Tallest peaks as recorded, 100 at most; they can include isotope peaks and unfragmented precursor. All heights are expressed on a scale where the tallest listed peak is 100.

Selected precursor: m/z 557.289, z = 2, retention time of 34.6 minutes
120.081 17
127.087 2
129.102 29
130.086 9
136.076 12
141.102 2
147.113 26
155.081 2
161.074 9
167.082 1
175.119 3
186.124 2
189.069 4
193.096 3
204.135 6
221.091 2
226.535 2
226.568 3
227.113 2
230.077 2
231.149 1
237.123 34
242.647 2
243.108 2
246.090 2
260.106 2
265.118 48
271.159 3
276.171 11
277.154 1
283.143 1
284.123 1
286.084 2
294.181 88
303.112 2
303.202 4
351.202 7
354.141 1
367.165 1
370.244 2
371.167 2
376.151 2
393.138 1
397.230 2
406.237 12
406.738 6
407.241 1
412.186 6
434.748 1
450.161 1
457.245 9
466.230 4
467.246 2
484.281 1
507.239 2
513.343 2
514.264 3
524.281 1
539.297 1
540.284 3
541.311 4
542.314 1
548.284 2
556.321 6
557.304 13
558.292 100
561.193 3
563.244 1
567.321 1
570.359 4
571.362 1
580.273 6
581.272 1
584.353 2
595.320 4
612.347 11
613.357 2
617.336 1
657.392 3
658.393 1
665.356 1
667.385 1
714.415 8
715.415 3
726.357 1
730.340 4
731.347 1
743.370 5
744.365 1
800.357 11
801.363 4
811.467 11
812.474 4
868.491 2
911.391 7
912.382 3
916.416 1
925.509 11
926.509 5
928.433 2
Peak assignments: 129.102 y1-18, 130.086 y1-17, 147.113 y1, 161.074 a2, 189.069 b2, 246.090 b3, 303.112 b4, 303.202 y3, 397.230 y9-18^2+, 406.237 y9^2+, 406.738 y9^2+ iso1, 407.241 y9^2+ iso2, 434.748 y10^2+, 513.343 y5, 548.284 precursor-18^2+, 570.359 y6, 571.362 y6 iso1, 657.392 y7, 658.393 y7 iso1, 714.415 y8, 715.415 y8 iso1, 811.467 y9, 812.474 y9 iso1, 868.491 y10, 925.509 y11, 926.509 y11 iso1
Proposed sequence: GMGGPGSGPIGVK (0.98)
Modified residues: none; Calculated monoisotopic mass: 1112.5648 Da; Bond coverage: 9 of 12; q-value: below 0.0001; From protein: Probable glycine dehydrogenase (decarboxylating) subunit 2 (gcvPB, H9UCE6); Position in protein: 271-283; Peptide ends: one end was not made by the enzyme; Stretches of unproven order: G1-M2, P9-I10, G11-V12

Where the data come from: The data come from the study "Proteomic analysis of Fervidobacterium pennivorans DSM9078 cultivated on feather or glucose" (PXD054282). This one is from Fervidobacterium pennivorans DSM 9078. Recorded for this sample: strain: DSM 9078; genome: CP003260. Proteins were subjected to digestion with trypsin. Note that the instrument was Orbitrap Exploris 480.